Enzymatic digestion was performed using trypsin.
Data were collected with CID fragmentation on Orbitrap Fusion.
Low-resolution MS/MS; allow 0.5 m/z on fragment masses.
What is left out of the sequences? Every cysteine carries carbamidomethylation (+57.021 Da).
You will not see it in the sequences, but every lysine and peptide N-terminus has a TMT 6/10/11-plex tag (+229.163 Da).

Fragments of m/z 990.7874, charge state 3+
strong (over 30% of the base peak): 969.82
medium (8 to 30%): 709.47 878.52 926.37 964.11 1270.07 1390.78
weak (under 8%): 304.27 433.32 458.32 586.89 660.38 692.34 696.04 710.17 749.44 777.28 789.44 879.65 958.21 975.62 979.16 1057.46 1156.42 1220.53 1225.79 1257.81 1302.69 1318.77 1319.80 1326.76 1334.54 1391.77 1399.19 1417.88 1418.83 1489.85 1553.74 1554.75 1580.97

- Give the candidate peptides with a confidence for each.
  IDSFGENPTQVYGEM[+15.9949]MHEQVEER (fairly high) or IDSFGENPTQVYGEMM[+15.9949]HEQVEER (very low)

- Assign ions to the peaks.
  304.27 y2; 433.32 y3; 458.32 b2; 660.38 y5; 692.34 b4; 696.04 y11^2+; 709.47 b11^2+; 749.44 b5; 777.28 y12^2+; 789.44 y6; 878.52 b6; 879.65 b6 M+1; 926.37 y7; 975.62 b7-NH3; 1057.46 y8; 1270.07 b20^2+; 1318.77 b10; 1319.80 b10 M+1; 1390.78 y11; 1391.77 y11 M+1; 1417.88 b11; 1418.83 b11 M+1; 1553.74 y12; 1554.75 y12 M+1; 1580.97 b12

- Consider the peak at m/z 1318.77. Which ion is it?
  That's b10 at m/z 1318.77, in other words the first 10 residues (IDSFGENPTQ), charge 1+.

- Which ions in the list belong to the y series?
  y2, y3, y5, y6, y7, y8, y11 and y12.